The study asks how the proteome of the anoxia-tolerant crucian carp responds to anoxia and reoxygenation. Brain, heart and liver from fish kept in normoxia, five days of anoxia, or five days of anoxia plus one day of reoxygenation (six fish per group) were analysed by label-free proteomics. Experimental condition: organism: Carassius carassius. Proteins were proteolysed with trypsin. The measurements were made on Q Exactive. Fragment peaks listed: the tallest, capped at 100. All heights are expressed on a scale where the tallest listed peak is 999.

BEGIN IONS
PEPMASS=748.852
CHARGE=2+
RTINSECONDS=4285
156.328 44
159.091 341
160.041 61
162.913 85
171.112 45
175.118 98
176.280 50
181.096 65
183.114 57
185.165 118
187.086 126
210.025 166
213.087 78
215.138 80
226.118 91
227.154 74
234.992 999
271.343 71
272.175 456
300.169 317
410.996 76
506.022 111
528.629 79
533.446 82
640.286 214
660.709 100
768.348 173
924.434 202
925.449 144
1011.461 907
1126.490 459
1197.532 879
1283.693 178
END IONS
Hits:
- LWADSGVQGC(+57.02)FTR - 99%
Mods: carbamidomethylation on C10; Calculated mass: 1495.6878 Da; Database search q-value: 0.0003; Precursor neutral mass: 1495.689 Da; Order not fixed by the main ion series: L1-W2, G6-V7, G9-T12
Identified fragments: 1011.461 [y9]; 1197.532 [y11]; 1126.490 [y10]; 272.175 [a2]; 159.091 [imm W]; 300.169 [b2]; 640.286 [y5]; 924.434 [y8]; 768.348 [y6]; 175.118 [y1]